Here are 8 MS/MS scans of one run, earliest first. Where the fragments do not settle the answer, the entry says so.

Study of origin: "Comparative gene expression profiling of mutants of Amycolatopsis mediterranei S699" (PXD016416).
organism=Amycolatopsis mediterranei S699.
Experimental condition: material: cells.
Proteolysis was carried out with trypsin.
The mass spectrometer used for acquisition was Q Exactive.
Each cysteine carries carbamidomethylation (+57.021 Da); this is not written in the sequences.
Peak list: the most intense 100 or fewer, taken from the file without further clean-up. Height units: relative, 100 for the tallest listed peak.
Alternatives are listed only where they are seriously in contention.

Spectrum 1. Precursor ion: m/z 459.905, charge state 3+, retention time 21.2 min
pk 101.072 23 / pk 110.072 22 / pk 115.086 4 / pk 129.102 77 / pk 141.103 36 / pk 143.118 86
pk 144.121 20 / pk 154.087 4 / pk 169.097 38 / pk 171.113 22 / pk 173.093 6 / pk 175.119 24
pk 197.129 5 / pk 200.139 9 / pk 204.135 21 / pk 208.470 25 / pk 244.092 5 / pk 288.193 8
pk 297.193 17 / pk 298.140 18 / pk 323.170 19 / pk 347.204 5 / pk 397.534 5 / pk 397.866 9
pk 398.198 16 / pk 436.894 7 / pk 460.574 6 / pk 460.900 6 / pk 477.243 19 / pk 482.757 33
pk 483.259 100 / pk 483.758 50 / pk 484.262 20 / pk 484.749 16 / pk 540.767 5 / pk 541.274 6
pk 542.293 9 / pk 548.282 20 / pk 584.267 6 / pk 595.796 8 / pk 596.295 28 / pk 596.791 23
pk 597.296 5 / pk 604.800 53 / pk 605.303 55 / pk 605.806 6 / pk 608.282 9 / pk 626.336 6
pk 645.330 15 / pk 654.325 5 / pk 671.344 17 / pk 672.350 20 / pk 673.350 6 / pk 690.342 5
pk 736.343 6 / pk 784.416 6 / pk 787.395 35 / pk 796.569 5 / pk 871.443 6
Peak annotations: no assignments
Best match: unassigned

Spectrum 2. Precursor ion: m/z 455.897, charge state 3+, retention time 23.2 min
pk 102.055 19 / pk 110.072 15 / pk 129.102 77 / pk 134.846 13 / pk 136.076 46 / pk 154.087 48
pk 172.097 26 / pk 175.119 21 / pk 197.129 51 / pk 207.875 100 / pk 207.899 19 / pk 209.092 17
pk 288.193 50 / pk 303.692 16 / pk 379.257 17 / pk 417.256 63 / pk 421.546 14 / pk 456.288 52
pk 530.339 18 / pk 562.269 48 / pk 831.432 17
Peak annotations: no assignments
Best match: not identified

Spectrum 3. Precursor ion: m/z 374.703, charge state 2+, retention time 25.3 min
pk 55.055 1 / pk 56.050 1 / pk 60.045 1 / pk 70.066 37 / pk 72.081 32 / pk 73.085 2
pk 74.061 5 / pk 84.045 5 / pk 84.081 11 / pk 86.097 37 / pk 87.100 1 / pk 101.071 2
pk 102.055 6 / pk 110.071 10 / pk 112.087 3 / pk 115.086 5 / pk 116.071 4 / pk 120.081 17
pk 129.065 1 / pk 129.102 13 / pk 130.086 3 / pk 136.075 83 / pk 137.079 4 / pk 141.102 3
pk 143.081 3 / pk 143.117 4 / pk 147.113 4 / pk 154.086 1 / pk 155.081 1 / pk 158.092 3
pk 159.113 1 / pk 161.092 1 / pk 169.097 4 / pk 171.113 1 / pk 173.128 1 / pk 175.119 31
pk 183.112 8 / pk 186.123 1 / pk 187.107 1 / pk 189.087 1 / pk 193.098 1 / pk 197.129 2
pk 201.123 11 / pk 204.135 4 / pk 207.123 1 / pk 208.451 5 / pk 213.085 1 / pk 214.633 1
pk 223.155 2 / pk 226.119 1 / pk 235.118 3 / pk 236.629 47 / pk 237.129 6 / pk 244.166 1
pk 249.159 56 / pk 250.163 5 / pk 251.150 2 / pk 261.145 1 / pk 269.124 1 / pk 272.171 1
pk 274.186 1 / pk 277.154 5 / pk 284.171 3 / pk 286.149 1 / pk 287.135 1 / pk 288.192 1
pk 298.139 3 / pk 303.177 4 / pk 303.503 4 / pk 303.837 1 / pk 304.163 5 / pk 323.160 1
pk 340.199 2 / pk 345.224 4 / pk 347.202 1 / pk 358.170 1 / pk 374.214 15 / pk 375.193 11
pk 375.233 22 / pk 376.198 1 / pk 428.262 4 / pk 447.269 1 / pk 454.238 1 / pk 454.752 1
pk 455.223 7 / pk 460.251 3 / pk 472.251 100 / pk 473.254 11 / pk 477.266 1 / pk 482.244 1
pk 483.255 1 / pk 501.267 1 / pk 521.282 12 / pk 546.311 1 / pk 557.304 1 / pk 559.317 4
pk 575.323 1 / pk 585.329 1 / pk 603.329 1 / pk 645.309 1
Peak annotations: no assignments
Best match: unknown

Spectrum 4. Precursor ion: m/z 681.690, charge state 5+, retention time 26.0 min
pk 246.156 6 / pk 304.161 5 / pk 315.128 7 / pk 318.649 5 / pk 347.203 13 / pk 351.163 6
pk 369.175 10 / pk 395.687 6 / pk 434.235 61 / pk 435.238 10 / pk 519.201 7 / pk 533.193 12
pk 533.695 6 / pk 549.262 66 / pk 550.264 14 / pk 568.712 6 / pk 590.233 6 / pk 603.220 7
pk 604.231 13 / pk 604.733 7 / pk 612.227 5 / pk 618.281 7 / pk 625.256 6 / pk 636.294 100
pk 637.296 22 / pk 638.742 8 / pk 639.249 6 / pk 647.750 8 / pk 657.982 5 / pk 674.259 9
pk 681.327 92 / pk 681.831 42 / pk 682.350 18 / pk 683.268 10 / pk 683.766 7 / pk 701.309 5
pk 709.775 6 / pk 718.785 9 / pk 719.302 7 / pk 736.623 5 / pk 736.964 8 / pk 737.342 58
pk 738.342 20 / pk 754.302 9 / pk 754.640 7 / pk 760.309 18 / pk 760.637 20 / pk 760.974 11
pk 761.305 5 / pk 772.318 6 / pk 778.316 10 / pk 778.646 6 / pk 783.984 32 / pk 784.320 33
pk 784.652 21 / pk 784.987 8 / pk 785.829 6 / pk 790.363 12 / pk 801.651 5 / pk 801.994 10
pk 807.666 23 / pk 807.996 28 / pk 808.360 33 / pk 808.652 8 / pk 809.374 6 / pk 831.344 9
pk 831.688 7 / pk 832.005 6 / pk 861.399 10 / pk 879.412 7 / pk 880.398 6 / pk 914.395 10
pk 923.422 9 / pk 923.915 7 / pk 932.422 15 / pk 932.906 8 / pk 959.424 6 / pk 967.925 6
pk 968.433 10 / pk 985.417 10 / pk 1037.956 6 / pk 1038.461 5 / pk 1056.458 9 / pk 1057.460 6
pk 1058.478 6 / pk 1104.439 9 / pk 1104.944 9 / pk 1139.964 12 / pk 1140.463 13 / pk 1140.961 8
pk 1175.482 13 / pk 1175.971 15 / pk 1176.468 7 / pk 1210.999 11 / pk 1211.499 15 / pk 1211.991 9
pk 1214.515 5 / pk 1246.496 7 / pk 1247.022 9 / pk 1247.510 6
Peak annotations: no assignments
Best match: no confident match

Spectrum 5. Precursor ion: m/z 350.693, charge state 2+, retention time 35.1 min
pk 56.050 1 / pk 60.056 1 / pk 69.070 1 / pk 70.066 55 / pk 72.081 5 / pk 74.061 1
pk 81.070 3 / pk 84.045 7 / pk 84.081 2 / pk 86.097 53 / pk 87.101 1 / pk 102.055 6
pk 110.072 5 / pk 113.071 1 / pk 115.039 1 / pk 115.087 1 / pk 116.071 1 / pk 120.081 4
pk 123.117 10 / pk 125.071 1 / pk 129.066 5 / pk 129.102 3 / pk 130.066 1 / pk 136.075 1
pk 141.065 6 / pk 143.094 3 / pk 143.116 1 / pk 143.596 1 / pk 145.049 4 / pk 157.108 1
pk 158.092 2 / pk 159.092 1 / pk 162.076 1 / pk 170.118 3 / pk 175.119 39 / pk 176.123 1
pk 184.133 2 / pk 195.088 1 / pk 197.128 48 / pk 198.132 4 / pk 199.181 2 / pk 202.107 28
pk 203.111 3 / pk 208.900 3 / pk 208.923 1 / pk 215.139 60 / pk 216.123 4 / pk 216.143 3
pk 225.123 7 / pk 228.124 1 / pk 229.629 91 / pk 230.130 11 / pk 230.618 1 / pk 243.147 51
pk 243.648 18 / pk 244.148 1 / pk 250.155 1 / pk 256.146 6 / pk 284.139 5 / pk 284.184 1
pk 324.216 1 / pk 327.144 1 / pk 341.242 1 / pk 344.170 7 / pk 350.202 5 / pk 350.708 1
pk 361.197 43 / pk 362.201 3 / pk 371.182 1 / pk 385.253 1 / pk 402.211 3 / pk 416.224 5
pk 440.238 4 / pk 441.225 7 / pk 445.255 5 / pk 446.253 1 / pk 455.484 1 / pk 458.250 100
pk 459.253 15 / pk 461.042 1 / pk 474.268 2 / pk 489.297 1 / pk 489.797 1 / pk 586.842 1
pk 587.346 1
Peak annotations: no assignments
Best match: none found

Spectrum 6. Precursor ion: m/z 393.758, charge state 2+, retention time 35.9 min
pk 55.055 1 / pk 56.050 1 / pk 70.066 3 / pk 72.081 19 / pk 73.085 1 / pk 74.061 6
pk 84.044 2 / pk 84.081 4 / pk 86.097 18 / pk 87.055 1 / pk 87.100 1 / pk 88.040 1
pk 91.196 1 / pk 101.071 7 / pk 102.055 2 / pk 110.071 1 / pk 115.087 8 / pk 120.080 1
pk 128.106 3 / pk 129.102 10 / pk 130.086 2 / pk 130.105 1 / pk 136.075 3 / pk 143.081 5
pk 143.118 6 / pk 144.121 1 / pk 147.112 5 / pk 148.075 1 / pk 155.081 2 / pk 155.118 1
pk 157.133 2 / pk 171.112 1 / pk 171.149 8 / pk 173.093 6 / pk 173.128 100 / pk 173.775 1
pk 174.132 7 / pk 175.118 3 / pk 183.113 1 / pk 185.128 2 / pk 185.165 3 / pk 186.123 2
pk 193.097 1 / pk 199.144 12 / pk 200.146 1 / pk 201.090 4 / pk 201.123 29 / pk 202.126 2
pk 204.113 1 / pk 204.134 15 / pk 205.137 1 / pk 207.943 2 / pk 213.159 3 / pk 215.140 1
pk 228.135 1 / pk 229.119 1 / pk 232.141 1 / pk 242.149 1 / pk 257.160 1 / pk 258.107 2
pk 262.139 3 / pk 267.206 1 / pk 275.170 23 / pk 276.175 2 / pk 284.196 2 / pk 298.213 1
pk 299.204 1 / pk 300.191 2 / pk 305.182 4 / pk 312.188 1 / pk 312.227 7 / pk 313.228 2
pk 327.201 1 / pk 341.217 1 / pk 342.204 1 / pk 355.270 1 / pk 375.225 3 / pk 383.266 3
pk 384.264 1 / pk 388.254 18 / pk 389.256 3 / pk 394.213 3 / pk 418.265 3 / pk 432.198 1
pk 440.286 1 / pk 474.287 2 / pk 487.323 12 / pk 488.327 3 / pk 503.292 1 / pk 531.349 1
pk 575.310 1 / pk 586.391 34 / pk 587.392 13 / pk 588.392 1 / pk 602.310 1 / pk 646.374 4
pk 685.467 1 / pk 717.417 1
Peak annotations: no assignments
Best match: none found

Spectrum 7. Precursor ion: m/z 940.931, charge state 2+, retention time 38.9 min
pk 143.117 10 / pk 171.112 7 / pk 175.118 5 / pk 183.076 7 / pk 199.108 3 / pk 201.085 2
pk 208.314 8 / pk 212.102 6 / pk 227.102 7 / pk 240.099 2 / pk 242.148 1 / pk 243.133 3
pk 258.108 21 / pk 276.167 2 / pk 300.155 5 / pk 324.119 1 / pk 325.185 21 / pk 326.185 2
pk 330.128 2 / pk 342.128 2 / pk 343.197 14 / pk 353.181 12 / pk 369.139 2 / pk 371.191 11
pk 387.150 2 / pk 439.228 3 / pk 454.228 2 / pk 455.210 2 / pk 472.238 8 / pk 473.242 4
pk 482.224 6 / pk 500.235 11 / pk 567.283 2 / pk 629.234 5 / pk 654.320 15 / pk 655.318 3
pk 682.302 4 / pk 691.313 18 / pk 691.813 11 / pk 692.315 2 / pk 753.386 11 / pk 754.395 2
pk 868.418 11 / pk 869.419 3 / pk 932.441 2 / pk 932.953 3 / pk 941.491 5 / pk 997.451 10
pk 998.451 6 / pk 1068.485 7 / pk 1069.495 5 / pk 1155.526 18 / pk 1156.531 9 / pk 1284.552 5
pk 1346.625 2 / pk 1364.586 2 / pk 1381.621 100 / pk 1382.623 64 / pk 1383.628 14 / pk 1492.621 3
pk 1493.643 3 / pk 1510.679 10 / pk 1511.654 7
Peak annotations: no assignments
Best match: unassigned

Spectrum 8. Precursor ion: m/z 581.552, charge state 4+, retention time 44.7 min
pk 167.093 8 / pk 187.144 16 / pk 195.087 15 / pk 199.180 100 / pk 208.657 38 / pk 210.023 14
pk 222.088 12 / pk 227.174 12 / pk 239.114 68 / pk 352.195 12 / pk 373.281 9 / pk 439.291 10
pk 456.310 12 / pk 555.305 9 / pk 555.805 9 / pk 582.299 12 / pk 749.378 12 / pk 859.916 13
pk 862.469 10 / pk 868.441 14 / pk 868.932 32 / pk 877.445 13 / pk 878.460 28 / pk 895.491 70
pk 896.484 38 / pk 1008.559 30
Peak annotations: no assignments
Best match: no reliable match